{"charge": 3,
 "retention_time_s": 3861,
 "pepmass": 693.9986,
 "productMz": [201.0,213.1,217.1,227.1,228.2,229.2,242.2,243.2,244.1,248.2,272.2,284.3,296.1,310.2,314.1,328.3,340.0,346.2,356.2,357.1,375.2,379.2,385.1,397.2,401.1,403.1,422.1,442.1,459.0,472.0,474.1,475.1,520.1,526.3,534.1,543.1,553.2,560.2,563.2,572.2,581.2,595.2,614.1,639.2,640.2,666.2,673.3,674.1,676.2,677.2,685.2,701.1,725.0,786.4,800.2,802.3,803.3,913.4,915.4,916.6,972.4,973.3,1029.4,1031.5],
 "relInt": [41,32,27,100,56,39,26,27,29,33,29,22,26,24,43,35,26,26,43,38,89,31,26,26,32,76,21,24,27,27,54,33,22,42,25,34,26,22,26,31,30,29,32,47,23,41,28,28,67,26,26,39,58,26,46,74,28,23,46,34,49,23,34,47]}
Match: [-17.0265]-QAGYASAPTDYGLYLFMTK - very strong, 99%
Mods: cyclisation to pyroglutamate on the N-terminus; Formula: C97H138N20O29S; Calculated mass: 2078.9659 Da; Matched intensity: 32%; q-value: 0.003; From protein: Protein DinB (dinB, Q02886); Taxon: Bacillus subtilis; Residues whose order the peaks leave open: Q1-Y4, S6-A7, T9-Y11, T18-K19
Identified fragments: 248.2 y2, 379.2 y3, 385.1 b4-H2O, 403.1 b4, 474.1 b5, 526.3 y4, 543.1 b6-H2O, 639.2 y5, 640.2 y5 13C, 676.2 y11(2+), 725.0 y12(2+), 802.3 y6, 803.3 y6 13C, 915.4 y7, 916.6 y7 13C, 972.4 y8, 973.3 y8 13C

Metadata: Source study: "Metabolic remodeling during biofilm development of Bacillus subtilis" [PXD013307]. Sampled organism(s): Bacillus subtilis subsp. subtilis NCIB 3610 = ATCC 6051 = DSM 10. Sample conditions: strain: NCIB 3610; material: pellicle biofilm cells; time: 32 h. Peptides were produced with trypsin as the protease. Fragmentation was carried out by HCD. Fragment tolerance: 0.5 m/z.